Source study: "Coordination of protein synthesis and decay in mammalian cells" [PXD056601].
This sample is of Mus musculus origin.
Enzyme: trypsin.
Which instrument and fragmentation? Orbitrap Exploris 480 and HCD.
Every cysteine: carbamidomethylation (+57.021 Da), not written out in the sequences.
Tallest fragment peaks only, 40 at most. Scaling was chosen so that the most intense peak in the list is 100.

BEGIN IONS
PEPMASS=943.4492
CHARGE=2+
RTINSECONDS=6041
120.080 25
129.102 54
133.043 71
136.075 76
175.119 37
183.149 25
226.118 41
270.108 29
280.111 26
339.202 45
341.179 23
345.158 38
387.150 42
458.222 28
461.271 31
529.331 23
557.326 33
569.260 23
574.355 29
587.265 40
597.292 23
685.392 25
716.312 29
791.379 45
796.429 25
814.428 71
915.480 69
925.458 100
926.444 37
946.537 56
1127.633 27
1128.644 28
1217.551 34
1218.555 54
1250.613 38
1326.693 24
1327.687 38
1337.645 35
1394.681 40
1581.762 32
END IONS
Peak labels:
  461.271 y5
  574.355 y6
  946.537 y9
  597.292 y11²⁺
  1250.613 y12
  1337.645 y13
  1394.681 y14
  345.158 b3
  129.102 y1-H2O
  557.326 y6-NH3
  120.080 imm. F
  133.043 imm. C(cam)
Interpretation: IACFGSGSCPQFLAAATK
Confidence: probable, 90%
Other candidates: nothing close
Elemental formula: C82H128N22O25S2 | Explained intensity: 30% | Backbone bonds with an ion: 8 of 17 | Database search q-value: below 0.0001 | Neutral mass: 1884.884 Da | Residues the ladder does not order: I1-C3, S8-C9, P10-F12, A14-K18